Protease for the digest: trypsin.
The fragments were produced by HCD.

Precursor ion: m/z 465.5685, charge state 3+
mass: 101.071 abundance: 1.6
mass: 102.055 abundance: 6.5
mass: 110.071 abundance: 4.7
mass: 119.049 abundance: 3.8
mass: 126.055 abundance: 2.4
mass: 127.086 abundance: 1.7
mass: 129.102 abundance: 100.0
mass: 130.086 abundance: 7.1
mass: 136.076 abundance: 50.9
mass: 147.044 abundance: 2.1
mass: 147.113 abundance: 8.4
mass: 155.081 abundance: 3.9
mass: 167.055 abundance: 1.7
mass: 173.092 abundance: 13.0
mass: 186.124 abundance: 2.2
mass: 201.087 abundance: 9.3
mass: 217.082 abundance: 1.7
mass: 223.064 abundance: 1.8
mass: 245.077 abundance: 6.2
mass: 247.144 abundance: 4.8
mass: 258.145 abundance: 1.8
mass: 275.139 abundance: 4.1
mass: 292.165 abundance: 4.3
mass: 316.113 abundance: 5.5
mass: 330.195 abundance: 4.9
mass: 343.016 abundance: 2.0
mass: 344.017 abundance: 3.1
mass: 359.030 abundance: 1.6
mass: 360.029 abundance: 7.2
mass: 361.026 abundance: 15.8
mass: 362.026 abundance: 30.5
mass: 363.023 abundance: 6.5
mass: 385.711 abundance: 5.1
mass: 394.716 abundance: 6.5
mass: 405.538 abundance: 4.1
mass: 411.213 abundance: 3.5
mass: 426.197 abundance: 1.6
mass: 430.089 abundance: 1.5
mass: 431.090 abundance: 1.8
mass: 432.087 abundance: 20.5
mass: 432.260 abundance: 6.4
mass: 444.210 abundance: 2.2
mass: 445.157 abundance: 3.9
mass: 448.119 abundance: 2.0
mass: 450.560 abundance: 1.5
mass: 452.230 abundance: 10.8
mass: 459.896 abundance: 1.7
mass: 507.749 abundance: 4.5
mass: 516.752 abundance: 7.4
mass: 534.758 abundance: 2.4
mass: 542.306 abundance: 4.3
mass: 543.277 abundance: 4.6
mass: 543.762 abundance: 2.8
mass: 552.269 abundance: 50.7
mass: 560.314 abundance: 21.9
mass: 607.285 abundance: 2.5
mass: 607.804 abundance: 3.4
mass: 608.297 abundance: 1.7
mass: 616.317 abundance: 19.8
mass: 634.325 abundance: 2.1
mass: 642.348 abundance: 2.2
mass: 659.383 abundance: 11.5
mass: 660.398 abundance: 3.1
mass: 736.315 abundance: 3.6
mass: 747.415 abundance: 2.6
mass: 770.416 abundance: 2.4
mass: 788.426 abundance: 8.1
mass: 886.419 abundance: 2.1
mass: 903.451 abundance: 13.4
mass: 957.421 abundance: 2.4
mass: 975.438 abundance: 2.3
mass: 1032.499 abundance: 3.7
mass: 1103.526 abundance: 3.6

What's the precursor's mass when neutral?
Neutral mass: 1393.684 Da; formula: (m/z − 1.00728) × 3.

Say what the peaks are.
147.113 y1 +K, 432.260 y3 +RE, 560.314 y4 +Q, 659.383 y5 +V, 330.195 y5 2+, 788.426 y6 +E, 394.716 y6 2+, 903.451 y7 +D, 452.230 y7 2+, 1032.499 y8 +E, 516.752 y8 2+, 1103.526 y9 +A, 552.269 y9 2+, 616.317 y10 2+ +K, 411.213 y10 3+, 292.165 b2 +YK, 736.315 b6, 129.102 y1-H2O, 130.086 y1-NH3, 258.145 y2-H2O, 542.306 y4-H2O, 770.416 y6-H2O, 385.711 y6-H2O 2+, 886.419 y7-NH3, 507.749 y8-H2O 2+, 543.762 y9-NH3 2+, 607.804 y10-NH3 2+, 275.139 b2-NH3, 459.896 parent-NH3 3+, 173.092 int(AE-CO), 201.087 int(AE), 217.082 int(ED-CO), 245.077 int(ED), 316.113 int(AED), 444.210 int(KAED), 445.157 int(AEDE), 101.071 immonium Q, 102.055 immonium E, 136.076 immonium Y

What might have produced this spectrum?
YKAEDEVQREK 0.99